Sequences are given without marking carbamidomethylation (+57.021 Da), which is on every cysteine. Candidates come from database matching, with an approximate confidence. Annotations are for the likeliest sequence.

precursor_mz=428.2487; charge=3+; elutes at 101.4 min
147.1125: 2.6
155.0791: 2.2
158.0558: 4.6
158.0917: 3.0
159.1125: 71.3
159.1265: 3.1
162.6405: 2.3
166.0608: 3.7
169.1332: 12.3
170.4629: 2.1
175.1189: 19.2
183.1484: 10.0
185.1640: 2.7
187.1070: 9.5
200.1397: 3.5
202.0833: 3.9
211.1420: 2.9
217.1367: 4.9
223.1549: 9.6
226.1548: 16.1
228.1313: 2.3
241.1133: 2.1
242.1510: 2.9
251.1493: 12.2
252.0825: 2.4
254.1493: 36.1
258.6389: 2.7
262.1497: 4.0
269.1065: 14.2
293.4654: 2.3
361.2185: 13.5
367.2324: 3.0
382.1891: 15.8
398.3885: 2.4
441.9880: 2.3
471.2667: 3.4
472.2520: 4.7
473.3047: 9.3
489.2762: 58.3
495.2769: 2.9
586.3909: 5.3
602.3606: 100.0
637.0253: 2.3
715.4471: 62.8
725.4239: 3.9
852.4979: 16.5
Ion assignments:
  175.12 y1 +R
  489.28 y4 +SQV
  602.36 y5 +L
  715.45 y6 +L
  852.50 y7 +H
  187.11 b2 +SV
  158.09 y1-NH3
  471.27 y4-H2O
  472.25 y4-NH3
  159.11 a2
  200.14 internal QV-CO
  223.15 internal HL-CO
  228.13 internal QV
  241.11 internal MH-CO
  251.15 internal HL
  269.11 internal MH
  382.19 internal IMH
  495.28 internal IMHL
Best match: SVIMHLLSQVR
Estimated confidence: 95%
Elemental formula: C56H99N17O15S
Theoretical neutral mass: 1281.7227 Da
Share of listed intensity explained: 71%
Bond coverage: 6 of 10
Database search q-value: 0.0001
Organism: Homo sapiens
Residues the ladder does not order: S1-V2, I3-M4, S8-V10

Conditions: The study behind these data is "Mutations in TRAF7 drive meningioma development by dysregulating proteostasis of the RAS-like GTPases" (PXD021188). organism=Homo sapiens. Experimental condition: material: primary meningeal cells; extract: tryptic digest, total proteome. The digestion used trypsin. MS instrument: Q Exactive HF.